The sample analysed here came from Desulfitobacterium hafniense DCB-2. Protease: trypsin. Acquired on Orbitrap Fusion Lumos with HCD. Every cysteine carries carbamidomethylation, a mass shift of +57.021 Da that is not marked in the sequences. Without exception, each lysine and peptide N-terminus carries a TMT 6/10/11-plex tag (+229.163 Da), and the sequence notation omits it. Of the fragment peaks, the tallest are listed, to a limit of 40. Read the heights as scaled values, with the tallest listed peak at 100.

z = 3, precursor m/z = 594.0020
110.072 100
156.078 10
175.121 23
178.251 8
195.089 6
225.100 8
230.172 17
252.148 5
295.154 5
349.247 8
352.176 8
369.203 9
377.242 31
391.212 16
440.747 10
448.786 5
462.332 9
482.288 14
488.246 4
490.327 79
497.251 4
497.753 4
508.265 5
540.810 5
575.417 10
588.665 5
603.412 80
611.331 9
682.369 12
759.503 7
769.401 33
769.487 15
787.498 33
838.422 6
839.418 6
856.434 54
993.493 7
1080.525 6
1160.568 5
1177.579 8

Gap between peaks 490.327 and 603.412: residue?
The gap comes to 113.085. The residue that fits is leucine or isoleucine (L/I), residue mass 113.084.

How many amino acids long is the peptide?
It contains 14 residues.

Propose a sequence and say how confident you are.
FLIPSHSSAEIGHR (high, 99%)

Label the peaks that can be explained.
  175.121 y1
  369.203 y3
  482.288 y4
  611.331 y5
  682.369 y6
  769.401 y7
  856.434 y8
  993.493 y9
  497.251 y9^2
  1080.525 y10
  1177.579 y11
  377.242 b1
  490.327 b2
  603.412 b3
  787.498 b5
  295.154 y2-NH3
  352.176 y3-NH3
  838.422 y8-H2O
  488.246 y9-H2O^2
  769.487 b5-H2O
  540.810 b8-H2O^2
  349.247 a1
  462.332 a2
  575.417 a3
  759.503 a5
  195.089 internal GH
  225.100 internal SH
  110.072 immonium H
  230.172 whole tag
  497.753 y9^2+i

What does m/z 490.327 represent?
The peak at m/z 490.327 is assigned to b2, which represents the first 2 residues (FL), charge 1+.

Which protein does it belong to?
Nicotinate-nucleotide--dimethylbenzimidazole phosphoribosyltransferase (cobT, B8G2F3), residues 302 to 315.

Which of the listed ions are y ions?
y1, y3, y4, y5, y6, y7, y8, y9, y10 and y11.

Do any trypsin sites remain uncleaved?
Missed cleavages: none.